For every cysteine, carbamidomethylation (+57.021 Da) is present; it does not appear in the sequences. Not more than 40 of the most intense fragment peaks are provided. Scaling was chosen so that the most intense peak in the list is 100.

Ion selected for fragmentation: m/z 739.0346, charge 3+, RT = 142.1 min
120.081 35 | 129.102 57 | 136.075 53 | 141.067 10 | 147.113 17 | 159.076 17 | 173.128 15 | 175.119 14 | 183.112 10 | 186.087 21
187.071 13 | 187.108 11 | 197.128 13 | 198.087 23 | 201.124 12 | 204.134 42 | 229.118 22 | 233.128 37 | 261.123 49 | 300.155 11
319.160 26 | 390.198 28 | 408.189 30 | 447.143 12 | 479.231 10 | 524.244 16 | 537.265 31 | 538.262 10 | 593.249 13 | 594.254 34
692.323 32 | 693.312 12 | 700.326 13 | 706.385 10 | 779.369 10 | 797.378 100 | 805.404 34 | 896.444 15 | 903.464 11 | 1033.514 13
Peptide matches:
1) KEGYDVILDANTVPYFADGK - 99%
Calculated mass: 2214.0845 Da
Precursor mass error: -1.1 ppm
Matched intensity: 86%
Bonds covered: 12 of 19
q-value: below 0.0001
Protein: Chaperone protein Skp (ompH, B4F261)
Residues: 135-154
Protein's organism: Proteus mirabilis
Neutral mass: 2214.082 Da
Stretches of unproven order: K1-D5, L8-D9, A10-T12
Marked peaks: 797.378 y7+; 129.102 y1-H2O+; 136.075 immonium Y; 261.123 internal-PY; 204.134 y2+; 233.128 internal-PY-CO; 120.081 immonium F; 594.254 internal-PYFAD; 805.404 b7+; 692.323 b6+; 537.265 y5+; 408.189 internal-PYF; 390.198 y4+; 319.160 y3+; 229.118 internal-LD; 186.087 internal-AN; 159.076 internal-EG-CO; 147.113 y1+; 896.444 y8+; 173.128 internal-TV-CO; 1033.514 b9+; 187.071 internal-EG; 593.249 b5+; 197.128 internal-VP; 700.326 y6+; 201.124 internal-TV; 300.155 internal-LDA; 187.108 y2-NH3+; 779.369 y7-H2O+; 183.112 internal-TV-H2O

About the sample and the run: Species in the dataset: Candida albicans and Proteus mirabilis HI4320. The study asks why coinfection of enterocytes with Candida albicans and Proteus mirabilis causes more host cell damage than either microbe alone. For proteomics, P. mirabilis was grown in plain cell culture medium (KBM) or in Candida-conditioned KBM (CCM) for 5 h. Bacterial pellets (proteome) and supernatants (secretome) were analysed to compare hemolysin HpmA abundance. The sample: strain: HI4320; medium: KBM cell culture medium; treatment: none (unconditioned medium); time: 5 h. The enzyme used for digestion was trypsin. Acquisition was done on Q Exactive HF.